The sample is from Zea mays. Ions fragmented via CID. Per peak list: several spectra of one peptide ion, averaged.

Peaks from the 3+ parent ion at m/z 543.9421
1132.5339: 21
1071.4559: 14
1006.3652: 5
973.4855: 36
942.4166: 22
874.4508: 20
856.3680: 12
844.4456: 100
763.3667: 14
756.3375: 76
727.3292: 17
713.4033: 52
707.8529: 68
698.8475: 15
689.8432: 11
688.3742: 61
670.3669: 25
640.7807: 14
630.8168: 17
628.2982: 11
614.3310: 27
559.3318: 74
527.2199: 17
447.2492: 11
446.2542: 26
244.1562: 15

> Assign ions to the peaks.
446.2542: y4 | 559.3318: y5 +I | 688.3742: y6 +E | 874.4508: y7 +W | 1132.5339: y9 +EE | 630.8168: y10²⁺ +K | 707.8529: y12²⁺ +GP | 756.3375: b7 | 942.4166: b8 +W | 1071.4559: b9 +E | 670.3669: y6-H2O | 698.8475: y12-H2O²⁺ | 763.3667: y13-NH3²⁺

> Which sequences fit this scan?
{"SQGPKEEWEIDLAK": 0.99}

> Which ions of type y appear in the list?
y4, y5, y6, y7, y9, y10 and y12.

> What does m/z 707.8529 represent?
At m/z 707.8529: y12²⁺, corresponding to the last 12 residues (GPKEEWEIDLAK), charge 2+.